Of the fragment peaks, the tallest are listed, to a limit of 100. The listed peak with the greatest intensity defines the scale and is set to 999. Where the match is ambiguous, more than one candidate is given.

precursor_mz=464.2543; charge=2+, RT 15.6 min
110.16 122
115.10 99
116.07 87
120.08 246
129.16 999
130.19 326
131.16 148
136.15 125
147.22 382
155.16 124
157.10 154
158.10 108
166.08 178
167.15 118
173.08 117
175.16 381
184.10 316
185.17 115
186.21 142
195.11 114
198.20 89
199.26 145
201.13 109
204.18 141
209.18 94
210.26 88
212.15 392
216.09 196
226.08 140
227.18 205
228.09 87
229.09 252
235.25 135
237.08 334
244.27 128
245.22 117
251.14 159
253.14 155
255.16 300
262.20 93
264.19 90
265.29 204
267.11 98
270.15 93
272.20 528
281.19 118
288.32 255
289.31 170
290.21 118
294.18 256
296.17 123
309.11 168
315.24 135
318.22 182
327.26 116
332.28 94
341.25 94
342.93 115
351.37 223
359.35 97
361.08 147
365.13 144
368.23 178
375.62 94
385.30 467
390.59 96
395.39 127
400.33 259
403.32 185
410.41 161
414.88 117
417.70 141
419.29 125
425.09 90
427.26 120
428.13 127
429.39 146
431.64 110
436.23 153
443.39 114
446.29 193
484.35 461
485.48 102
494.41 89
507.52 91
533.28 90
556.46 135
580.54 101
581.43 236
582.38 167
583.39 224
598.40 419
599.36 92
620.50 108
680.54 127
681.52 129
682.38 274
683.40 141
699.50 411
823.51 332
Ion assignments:
- 175.16: y1 +R
- 272.20: y2 +P
- 385.30: y3 +L
- 484.35: y4 +V
- 598.40: y5 +N
- 699.50: y6 +T
- 229.09: b2 +NN
- 157.10: y1-H2O
- 255.16: y2-NH3
- 368.23: y3-NH3
- 212.15: b2-NH3
- 201.13: a2
- 485.48: y4 isotope
- 599.36: y5 isotope
Rank 1: NNTNVLPR, probability 99%
Modifications: none | Precursor mass error: +0.7 ppm | Explained intensity: 24% | Backbone bonds with an ion: 6 of 7 | Measured neutral mass: 926.494 Da

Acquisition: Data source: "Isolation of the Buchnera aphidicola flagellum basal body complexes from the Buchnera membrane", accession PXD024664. The sample analysed here came from Buchnera aphidicola str. APS (Acyrthosiphon pisum). Sample conditions: strain: APS (symbiont of Acyrthosiphon pisum); material: Buchnera cells isolated from pea aphids; host: Acyrthosiphon pisum line LSR1, 4th instar. Proteolytic enzyme: trypsin. Instrument of acquisition: Orbitrap Fusion. Low-resolution MS/MS; allow 0.5 m/z on fragment masses.